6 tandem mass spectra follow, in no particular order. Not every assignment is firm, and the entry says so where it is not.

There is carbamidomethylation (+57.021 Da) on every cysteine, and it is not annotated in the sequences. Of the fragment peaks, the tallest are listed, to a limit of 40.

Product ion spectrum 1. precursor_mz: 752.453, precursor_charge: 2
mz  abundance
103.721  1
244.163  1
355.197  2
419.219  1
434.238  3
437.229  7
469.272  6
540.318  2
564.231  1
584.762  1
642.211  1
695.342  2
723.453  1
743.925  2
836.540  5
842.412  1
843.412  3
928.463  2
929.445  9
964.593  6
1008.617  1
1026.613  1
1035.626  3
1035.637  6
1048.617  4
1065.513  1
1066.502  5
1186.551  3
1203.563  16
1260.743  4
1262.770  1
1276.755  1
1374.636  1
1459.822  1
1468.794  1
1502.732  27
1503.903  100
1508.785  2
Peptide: SVLRPAVLQAPQPK [0.90]
Molecular formula: C68H118N20O18 | From protein: Ran-binding protein 3 (RANBP3, Q9H6Z4)
What each peak is:
  244.163 y2
  355.197 y3-NH3
  469.272 y4
  540.318 y5
  723.453 b7
  836.540 b8
  964.593 b9
  1035.626 b10
  1048.617 y10
  1260.743 b12
  1503.903 precursor

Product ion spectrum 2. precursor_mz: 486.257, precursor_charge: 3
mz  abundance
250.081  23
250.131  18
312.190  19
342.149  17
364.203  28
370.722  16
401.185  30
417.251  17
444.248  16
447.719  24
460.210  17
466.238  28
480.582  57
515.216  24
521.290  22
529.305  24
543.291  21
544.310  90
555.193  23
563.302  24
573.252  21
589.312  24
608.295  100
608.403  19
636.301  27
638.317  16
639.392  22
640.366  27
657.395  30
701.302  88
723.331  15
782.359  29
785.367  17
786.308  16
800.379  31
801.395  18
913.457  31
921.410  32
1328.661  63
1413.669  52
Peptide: KLSSQLVEHCQK [0.90]
Molecular formula: C61H105N19O20S | From protein: Dystrophin (DMD, P11532)
What each peak is:
  312.190 b3-NH3
  342.149 y5-H2O++
  480.582 precursor-NH3+++
  544.310 b5
  608.295 y10++
  640.366 b6-NH3
  657.395 b6
  701.302 y5
  782.359 y6-H2O
  800.379 y6
  913.457 y7
  1328.661 y11

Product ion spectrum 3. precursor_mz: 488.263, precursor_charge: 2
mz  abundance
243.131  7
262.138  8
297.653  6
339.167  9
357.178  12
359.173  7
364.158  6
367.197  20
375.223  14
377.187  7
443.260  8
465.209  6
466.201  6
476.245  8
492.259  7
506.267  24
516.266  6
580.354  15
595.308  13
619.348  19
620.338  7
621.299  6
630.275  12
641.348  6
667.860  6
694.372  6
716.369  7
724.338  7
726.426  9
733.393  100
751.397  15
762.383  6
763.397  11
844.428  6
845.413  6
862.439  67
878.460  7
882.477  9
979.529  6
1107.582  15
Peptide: LENLMLDK [0.99]
Molecular formula: C42H74N10O14S
What each peak is:
  243.131 b2
  262.138 y2
  339.167 b3-H2O
  357.178 b3
  359.173 int NLM
  367.197 y6++
  375.223 y3
  506.267 y4
  619.348 y5
  716.369 y6-NH3
  733.393 y6
  844.428 y7-H2O
  845.413 y7-NH3
  862.439 y7

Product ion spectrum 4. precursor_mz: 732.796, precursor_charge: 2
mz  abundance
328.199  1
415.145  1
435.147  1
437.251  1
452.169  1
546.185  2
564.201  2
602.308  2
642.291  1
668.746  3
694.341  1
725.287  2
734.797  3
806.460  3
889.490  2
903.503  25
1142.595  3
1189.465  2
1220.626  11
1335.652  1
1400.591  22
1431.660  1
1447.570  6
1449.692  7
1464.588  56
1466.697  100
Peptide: KM[+15.9949]CCCSYNIGR [0.60] or anything else [0.40]
What each peak is:
  328.199 y3-NH3
  668.746 y10++
  1189.465 y9
  1464.588 precursor

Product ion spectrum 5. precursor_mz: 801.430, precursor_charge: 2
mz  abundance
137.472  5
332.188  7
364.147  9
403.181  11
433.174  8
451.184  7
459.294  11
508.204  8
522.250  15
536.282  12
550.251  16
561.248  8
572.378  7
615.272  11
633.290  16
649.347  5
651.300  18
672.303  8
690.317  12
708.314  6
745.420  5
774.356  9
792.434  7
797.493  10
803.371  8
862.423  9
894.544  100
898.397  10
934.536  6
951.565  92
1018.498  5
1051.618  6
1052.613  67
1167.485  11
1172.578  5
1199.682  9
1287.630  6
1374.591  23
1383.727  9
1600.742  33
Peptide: SLSDFTGPPQLQALK [0.99]
Molecular formula: C72H116N18O23 | From protein: Supervillin (SVIL, O95425)
What each peak is:
  403.181 b4
  451.184 int SDFT
  459.294 y4
  550.251 b5
  572.378 y5
  633.290 b6-H2O
  649.347 y12-NH3++
  651.300 b6
  690.317 b7-H2O
  792.434 precursor-H2O++
  797.493 y7
  894.544 y8
  934.536 y9-NH3
  951.565 y9
  1052.613 y10
  1199.682 y11
  1383.727 y13-H2O

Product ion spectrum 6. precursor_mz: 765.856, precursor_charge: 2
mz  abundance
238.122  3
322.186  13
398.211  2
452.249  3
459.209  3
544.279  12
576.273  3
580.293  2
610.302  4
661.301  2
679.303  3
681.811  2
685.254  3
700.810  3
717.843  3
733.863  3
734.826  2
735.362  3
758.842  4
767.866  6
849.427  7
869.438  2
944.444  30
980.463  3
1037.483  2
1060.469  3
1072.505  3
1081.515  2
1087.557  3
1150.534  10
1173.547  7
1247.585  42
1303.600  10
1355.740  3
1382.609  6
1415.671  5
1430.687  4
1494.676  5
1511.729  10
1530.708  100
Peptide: DLETQPHMQEFR [0.90]
Molecular formula: C65H99N19O22S | From protein: Prolyl 3-hydroxylase 1 (P3H1, Q32P28)
What each peak is:
  322.186 y2
  459.209 b4
  944.444 y7
  1072.505 y8
  1173.547 y9
  1415.671 y11
  1530.708 precursor

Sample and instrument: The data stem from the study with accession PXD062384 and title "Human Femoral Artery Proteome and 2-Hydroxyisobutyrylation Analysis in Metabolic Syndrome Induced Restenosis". Organism(s): Homo sapiens. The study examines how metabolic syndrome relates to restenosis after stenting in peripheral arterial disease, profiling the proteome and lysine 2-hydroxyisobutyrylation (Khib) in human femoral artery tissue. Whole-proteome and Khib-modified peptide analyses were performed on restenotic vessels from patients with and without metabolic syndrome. The proteins underwent trypsin digestion. Recorded on timsTOF Pro. Multiply charged fragments may be listed at their singly charged m/z, since the data were charge-deconvoluted.